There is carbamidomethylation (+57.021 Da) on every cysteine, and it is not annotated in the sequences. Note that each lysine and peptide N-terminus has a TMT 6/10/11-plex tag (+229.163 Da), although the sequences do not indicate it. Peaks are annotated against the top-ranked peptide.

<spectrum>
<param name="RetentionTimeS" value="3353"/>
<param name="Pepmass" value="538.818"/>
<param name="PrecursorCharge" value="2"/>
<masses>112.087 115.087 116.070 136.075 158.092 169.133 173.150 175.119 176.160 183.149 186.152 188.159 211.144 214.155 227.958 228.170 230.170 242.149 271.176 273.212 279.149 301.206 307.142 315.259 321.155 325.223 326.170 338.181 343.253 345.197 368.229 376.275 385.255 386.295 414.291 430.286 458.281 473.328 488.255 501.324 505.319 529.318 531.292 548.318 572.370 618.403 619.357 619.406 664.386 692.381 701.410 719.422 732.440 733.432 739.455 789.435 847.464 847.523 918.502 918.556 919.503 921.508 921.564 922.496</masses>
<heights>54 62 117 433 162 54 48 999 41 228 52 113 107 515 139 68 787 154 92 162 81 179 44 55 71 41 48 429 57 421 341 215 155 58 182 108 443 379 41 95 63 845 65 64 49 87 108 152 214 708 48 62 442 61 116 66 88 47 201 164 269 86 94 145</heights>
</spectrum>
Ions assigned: 112.087 is R-NH3 immonium, 136.075 is Y immonium, 158.092 is y1-NH3, 175.119 is y1, 183.149 is internal PL-CO, 211.144 is internal PL, 230.170 is intact tag, 271.176 is y2-NH3, 345.197 is b1, 368.229 is y3-NH3, 385.255 is y3, 430.286 is a2, 458.281 is b2, 501.324 is a3, 529.318 is b3, 531.292 is y4-NH3, 548.318 is y4, 619.357 is y5, 664.386 is a4, 692.381 is b4, 732.440 is y6, 789.435 is b5
First choice: DIAYPLR
Reliability: secure
Elemental formula: C47[13C]4H82N11[15N]O13
Theoretical neutral mass: 1075.6229 Da
Neutral mass: 1075.621 Da
Order not fixed by the main ion series: none

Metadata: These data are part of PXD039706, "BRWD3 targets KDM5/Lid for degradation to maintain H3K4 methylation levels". The sample was sourced from Drosophila melanogaster. The sample: material: embryos; time: 18-24 h after egg laying; extract: anti-HA immunoprecipitation; mixed conditions: BRWD3-HA IP and Oregon-R control IP, 3 replicates each. For digestion, trypsin was used. Instrument: Orbitrap Fusion, HCD.